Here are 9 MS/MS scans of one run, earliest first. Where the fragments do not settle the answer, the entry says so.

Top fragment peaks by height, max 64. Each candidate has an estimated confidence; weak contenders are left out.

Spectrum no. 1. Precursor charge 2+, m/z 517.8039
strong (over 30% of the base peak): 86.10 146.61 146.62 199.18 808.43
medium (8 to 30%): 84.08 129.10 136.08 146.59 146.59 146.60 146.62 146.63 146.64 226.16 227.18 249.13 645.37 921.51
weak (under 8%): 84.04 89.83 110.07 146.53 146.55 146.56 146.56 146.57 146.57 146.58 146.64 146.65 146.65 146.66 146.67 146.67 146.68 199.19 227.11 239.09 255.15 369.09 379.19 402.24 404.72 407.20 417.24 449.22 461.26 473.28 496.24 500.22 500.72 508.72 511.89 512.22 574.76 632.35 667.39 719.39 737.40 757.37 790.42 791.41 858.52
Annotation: imm. K-NH3 = 84.08; imm. L/I = 86.10; imm. Y = 136.08; a(2) = 199.18; int(PK) = 226.16; b(2) = 227.18; y(4) = 402.24; y(7)²⁺ = 404.72; int(YSR) = 407.20; y(8)²⁺ = 461.26; b(8)²⁺ = 473.28; y(6) = 645.37; y(7)-H2O = 790.42; y(7)-NH3 = 791.41; y(7) = 808.43; b(7) = 858.52; y(8) = 921.51
Assignment: ILYSRPKSA
Match probability: 0.95
Mods: none
Matched intensity: 51%

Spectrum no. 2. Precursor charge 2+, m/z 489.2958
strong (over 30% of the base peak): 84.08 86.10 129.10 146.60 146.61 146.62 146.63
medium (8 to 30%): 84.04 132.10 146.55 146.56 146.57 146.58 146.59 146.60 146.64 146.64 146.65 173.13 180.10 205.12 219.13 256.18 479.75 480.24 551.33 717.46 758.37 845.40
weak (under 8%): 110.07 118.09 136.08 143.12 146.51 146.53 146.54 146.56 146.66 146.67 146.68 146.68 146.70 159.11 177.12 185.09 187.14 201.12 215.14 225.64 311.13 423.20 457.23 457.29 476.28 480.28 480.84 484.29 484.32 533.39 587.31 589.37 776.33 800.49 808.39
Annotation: none
Assignment: none found

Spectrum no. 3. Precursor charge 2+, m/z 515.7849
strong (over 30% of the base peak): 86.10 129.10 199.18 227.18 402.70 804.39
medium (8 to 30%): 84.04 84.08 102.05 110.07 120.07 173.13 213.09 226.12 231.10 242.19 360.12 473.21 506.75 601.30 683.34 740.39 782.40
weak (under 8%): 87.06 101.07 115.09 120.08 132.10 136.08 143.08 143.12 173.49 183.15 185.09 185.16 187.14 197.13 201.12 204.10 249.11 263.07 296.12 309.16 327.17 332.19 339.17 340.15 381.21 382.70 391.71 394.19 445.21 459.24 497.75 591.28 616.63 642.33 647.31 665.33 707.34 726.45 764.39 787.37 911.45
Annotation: imm. K-NH3 = 84.08; imm. L/I = 86.10; imm. N = 87.06; int(PD-CO) = 185.09; a(2) = 199.18; y(2) = 204.10; int(PD) = 213.09; b(2) = 227.18; int(LK) = 242.19; int(DM(ox)) = 263.07; y(3) = 332.19; int(PDM(ox)) = 360.12; y(7)-NH3²⁺ = 394.19; y(7)²⁺ = 402.70; y(8)²⁺ = 459.24; int(LPDM(ox)) = 473.21; int(PDM(ox)LK) = 601.30; y(6) = 707.34; y(7)-CH4SO = 740.39; y(7)-NH3 = 787.37; y(7) = 804.39
Assignment: ILPDM(ox)LKNA
Match probability: 0.90
Mods: oxidation on M5
Matched intensity: 60%

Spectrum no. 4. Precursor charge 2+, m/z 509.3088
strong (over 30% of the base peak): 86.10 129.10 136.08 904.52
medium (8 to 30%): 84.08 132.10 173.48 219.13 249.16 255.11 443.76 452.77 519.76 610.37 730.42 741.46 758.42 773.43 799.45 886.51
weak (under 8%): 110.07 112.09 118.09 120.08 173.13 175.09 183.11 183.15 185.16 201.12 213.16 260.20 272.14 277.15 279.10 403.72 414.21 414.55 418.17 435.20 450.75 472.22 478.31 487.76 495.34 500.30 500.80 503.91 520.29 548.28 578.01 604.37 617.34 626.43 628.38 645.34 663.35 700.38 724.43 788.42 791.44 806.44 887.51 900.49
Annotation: imm. K-NH3 = 84.08; imm. L/I = 86.10; imm. R-NH3 = 112.09; y(1) = 132.10; imm. Y = 136.08; a(2) = 249.16; y(2) = 260.20; int(DR) = 272.14; b(2) = 277.15; int(YD) = 279.10; int(YDR) = 435.20; b(7)²⁺ = 443.76; y(7)²⁺ = 452.77; int(RPLK) = 495.34; p-H2O²⁺ = 500.30; p-NH3²⁺ = 500.80; a(4) = 520.29; b(4) = 548.28; a(5) = 617.34; y(5) = 626.43; b(5) = 645.34; y(6)-NH3 = 724.43; a(6) = 730.42; y(6) = 741.46; b(6) = 758.42; b(7) = 886.51; y(7)-NH3 = 887.51; y(7) = 904.52
Assignment: LYDRPLKI
Match probability: 0.95
Mods: none
Matched intensity: 61%

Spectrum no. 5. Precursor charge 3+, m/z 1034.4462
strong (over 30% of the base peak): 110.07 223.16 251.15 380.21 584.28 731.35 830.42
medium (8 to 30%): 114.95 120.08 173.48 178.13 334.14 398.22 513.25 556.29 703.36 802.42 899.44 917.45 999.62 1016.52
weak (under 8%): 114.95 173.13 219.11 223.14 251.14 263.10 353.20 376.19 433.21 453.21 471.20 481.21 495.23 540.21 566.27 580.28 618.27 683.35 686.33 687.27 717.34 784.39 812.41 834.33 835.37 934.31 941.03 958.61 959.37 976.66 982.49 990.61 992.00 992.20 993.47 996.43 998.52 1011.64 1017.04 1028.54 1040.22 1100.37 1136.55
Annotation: none
Assignment: no reliable match

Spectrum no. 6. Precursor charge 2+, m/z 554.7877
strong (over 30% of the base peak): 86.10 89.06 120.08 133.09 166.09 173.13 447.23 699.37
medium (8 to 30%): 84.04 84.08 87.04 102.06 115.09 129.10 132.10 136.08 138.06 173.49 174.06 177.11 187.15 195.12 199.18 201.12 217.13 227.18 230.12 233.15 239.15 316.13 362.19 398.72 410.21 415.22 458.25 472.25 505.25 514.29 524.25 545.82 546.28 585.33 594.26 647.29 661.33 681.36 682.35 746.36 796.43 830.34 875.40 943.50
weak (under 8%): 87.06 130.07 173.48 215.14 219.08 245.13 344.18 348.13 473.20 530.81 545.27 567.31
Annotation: imm. E-H2O = 84.04; imm. L/I = 86.10; imm. N = 87.06; imm. E = 102.06; imm. F = 120.08; y(1) = 166.09; int(LT-CO) = 187.15; a(2) = 199.18; int(LT) = 215.14; int(PF-CO) = 217.13; b(2) = 227.18; int(TQ) = 230.12; int(PF) = 245.13; y(3) = 410.21; int(TQEN) = 473.20; y(4) = 524.25; p-NH3²⁺ = 546.28; b(5) = 585.33; b(6)-H2O = 681.36; b(6)-NH3 = 682.35; b(6) = 699.37; b(7) = 796.43; b(8) = 943.50
Assignment: LLTQENPFF
Match probability: 0.85
Runners-up: none of these (confidence 0.15)
Mods: none
Matched intensity: 48%

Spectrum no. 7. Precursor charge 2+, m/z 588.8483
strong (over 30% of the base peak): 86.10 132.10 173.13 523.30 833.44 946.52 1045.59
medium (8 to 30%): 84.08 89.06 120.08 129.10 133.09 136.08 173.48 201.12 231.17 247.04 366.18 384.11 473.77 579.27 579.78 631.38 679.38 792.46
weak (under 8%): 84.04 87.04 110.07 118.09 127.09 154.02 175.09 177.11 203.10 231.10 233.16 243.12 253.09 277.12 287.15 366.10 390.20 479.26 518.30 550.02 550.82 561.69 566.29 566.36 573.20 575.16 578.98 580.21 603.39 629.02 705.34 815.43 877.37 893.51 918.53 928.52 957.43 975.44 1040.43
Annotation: imm. E-H2O = 84.04; imm. K-NH3 = 84.08; imm. L/I = 86.10; imm. F = 120.08; y(1) = 132.10; int(IS-CO) = 173.13; int(IS) = 201.12; y(2) = 231.17; int(FE) = 277.12; int(LFE) = 390.20; b(8)²⁺ = 473.77; b(4) = 518.30; b(9)²⁺ = 523.30; a(5) = 603.39; b(5) = 631.38; b(7)-H2O = 815.43; b(7) = 833.44; a(8) = 918.53; b(8)-H2O = 928.52; b(8) = 946.52; b(9) = 1045.59
Assignment: KLFEISDIVI
Match probability: 0.90
Mods: none
Matched intensity: 59%

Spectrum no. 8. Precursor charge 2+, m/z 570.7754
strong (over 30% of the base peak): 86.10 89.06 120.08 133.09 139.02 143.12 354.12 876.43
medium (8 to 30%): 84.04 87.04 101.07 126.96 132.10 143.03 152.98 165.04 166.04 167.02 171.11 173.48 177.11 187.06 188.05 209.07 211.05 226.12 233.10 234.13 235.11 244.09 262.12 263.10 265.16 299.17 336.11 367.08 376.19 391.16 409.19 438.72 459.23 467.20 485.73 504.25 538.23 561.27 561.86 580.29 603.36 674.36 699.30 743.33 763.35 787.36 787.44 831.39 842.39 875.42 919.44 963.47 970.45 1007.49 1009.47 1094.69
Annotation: none
Assignment: unassigned

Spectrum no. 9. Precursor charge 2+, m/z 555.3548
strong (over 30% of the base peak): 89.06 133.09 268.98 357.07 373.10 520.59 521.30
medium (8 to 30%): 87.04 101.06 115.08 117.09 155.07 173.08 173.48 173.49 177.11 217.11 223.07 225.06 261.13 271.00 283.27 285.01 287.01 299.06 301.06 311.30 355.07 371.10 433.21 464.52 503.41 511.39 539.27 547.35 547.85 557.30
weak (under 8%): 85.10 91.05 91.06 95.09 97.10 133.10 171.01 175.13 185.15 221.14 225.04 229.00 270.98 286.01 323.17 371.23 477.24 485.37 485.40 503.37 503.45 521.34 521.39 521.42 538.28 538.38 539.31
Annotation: none
Assignment: no confident match

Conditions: The sample material stems from Homo sapiens. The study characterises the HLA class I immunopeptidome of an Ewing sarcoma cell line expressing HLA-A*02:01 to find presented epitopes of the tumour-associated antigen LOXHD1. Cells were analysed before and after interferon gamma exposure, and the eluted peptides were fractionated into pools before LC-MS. The peptides under study were measured in the absence of a protease digestion step. Setup: Orbitrap Fusion, HCD.